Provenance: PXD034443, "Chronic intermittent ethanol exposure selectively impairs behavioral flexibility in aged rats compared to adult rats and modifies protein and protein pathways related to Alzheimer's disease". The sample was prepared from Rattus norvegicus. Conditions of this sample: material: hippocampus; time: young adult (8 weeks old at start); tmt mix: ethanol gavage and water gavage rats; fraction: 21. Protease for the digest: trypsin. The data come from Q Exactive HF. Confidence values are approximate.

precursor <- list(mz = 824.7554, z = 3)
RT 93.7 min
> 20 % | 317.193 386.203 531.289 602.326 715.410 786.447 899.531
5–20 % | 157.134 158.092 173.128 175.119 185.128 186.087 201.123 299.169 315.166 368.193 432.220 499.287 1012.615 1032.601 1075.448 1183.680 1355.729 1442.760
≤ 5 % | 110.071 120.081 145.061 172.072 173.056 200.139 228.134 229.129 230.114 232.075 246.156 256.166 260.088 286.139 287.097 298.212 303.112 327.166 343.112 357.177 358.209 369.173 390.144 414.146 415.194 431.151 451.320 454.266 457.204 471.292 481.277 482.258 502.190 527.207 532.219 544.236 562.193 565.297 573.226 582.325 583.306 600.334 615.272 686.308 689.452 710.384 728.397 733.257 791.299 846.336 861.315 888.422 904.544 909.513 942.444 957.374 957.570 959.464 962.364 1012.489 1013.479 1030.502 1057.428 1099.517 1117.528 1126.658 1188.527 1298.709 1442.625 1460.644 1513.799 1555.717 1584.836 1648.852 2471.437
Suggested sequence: SLNALTQC[Carbamidomethyl]AASGDGNILALAVDAAR
Conf.: very high, 99%
Runners-up: none
PTMs: carbamidomethylation on C8 | Theoretical neutral mass: 2471.2438 Da | Error: +0.2 ppm | Explained intensity: 85% | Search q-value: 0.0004 | Organism: Rattus norvegicus | Stretches of unproven order: S1-L2
Identified fragments:
* 145.061 = internal SG
* 157.134 = internal AL-CO
* 158.092 = y1-NH3
* 172.072 = internal GN
* 173.056 = internal GD
* 173.128 = a2
* 175.119 = y1
* 185.128 = internal AL
* 186.087 = internal NA
* 200.139 = internal LN-CO
* 201.123 = b2
* 228.134 = internal LN
* 229.129 = y2-NH3
* 230.114 = internal TQ
* 232.075 = internal C[Carbamidomethyl]A
* 246.156 = y2
* 256.166 = internal ALA
* 260.088 = internal SGD
* 286.139 = internal AVD
* 287.097 = internal DGN
* 298.212 = internal ILA
* 299.169 = internal LNA
* 303.112 = internal C[Carbamidomethyl]AA
* 315.166 = b3
* 317.193 = y3
* 357.177 = internal AVDA
* 358.209 = y7^2
* 368.193 = b4-H2O
* 369.173 = b4-NH3
* 386.203 = b4
* 390.144 = internal TQC[Carbamidomethyl]
* 415.194 = y4-NH3
* 432.220 = y4
* 471.292 = a5
* 481.277 = b5-H2O
* 482.258 = b5-NH3
* 499.287 = b5
* 531.289 = y5
* 582.325 = b6-H2O
* 583.306 = b6-NH3
* 600.334 = b6
* 602.326 = y6
* 710.384 = b7-H2O
* 715.410 = y7
* 728.397 = b7
* 786.447 = y8
* 888.422 = b8
* 899.531 = y9
* 959.464 = b9
* 1012.489 = b10-H2O
* 1012.615 = y10
* 1013.479 = b10-NH3
* 1030.502 = b10
* 1099.517 = b11-H2O
* 1117.528 = b11
* 1126.658 = y11
* 1183.680 = y12
* 1298.709 = y13
* 1355.729 = y14
* 1442.625 = b15-H2O
* 1442.760 = y15
* 1460.644 = b15
* 1513.799 = y16
* 1555.717 = b16-H2O
* 1584.836 = y17